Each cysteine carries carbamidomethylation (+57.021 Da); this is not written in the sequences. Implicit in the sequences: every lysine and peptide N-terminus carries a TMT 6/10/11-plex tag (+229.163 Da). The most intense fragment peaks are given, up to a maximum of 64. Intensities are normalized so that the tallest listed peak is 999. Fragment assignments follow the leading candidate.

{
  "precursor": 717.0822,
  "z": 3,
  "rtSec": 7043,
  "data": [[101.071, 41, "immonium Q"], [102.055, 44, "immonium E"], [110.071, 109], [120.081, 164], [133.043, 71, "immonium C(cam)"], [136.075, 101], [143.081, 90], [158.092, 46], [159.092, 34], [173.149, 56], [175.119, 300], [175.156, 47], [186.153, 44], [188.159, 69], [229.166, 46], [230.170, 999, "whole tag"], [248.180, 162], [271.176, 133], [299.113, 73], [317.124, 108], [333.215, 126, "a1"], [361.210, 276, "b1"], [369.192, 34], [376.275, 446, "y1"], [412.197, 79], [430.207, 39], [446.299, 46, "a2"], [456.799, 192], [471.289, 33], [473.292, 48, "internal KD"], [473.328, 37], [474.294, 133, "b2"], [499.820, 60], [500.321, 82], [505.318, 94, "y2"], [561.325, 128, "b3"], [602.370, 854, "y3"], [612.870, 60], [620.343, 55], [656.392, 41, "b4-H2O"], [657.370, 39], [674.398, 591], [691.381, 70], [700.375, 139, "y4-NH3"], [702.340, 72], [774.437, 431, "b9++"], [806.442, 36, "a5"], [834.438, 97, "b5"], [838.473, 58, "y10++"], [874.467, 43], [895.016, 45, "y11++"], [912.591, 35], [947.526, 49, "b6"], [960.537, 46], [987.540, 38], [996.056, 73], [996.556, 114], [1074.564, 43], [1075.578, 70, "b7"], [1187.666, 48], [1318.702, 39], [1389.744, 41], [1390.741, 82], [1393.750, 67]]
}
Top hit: MISLCLQKDPEK
Match probability: 0.99
Also possible: none in contention
Mods: only the fixed ones; Formula: C86[13C]12H168N19[15N]3O26S2; Precursor error: -0.3 ppm; Matched intensity: 54%; Backbone bonds with an ion: 9 of 11; Observed mass: 2148.225 Da; Residues the ladder does not order: L4-C5, K8-D9

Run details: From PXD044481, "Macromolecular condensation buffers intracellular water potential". The sample originates from Mus musculus. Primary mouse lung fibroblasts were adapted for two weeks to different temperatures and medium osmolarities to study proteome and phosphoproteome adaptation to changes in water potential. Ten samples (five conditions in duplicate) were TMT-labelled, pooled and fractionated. The sample: material: primary lung fibroblasts; tmt channels: control, hypoosmotic, hyperosmotic, low temperature, high temperature (duplicates) mixed in one run. Proteolysis: trypsin. Instrument: Q Exactive; fragmentation: HCD.